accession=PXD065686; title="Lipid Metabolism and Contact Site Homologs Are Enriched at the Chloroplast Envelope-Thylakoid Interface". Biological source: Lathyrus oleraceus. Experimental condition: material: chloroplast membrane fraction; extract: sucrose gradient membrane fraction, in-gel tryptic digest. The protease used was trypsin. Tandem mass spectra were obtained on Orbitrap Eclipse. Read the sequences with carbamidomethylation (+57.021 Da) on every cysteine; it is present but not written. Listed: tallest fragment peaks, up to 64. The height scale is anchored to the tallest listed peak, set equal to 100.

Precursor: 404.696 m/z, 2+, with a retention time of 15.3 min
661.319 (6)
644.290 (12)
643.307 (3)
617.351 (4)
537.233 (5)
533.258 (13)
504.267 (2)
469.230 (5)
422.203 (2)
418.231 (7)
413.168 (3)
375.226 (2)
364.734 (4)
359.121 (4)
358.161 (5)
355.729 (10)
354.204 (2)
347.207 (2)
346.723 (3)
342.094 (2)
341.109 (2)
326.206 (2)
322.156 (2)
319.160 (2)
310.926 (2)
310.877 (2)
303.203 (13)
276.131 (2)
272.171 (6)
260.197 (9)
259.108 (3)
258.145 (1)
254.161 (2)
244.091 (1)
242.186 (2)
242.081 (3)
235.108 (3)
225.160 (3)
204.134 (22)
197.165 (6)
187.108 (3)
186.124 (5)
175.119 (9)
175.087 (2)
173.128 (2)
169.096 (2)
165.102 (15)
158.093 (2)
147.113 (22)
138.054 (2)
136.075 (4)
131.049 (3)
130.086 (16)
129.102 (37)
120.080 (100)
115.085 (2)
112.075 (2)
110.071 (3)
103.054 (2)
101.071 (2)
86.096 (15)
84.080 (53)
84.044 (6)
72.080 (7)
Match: FQDDVGK
Confidence in the match: very high, 99%
PTMs: none
Chemical formula: C35H53N9O13
Calculated monoisotopic mass: 807.3763 Da
Explained intensity: 68%
Bond coverage: 6 of 6
Observed mass: 807.377 Da
Order taken from the database: none
Peak assignments:
661.319 (6) y6
644.290 (12) y6-NH3
643.307 (3) y6-H2O
617.351 (4) ?
537.233 (5) ?
533.258 (13) y5
504.267 (2) ?
469.230 (5) ?
422.203 (2) ?
418.231 (7) y4
413.168 (3) ?
375.226 (2) ?
364.734 (4) ?
359.121 (4) int. QDD
358.161 (5) ?
355.729 (10) ?
354.204 (2) ?
347.207 (2) ?
346.723 (3) ?
342.094 (2) ?
341.109 (2) ?
326.206 (2) ?
322.156 (2) y6-H2O²⁺
319.160 (2) ?
310.926 (2) ?
310.877 (2) ?
303.203 (13) y3
276.131 (2) b2
272.171 (6) ?
260.197 (9) ?
259.108 (3) b2-NH3
258.145 (1) ?
254.161 (2) ?
244.091 (1) int. QD
242.186 (2) ?
242.081 (3) ?
235.108 (3) ?
225.160 (3) ?
204.134 (22) y2
197.165 (6) ?
187.108 (3) y2-NH3
186.124 (5) y2-H2O
175.119 (9) ?
175.087 (2) ?
173.128 (2) ?
169.096 (2) ?
165.102 (15) ?
158.093 (2) ?
147.113 (22) y1
138.054 (2) ?
136.075 (4) ?
131.049 (3) ?
130.086 (16) y1-NH3
129.102 (37) y1-H2O
120.080 (100) Imm-F
115.085 (2) ?
112.075 (2) ?
110.071 (3) ?
103.054 (2) ?
101.071 (2) Imm-Q
86.096 (15) ?
84.080 (53) Imm-K-NH3
84.044 (6) Imm-Q-NH3
72.080 (7) Imm-V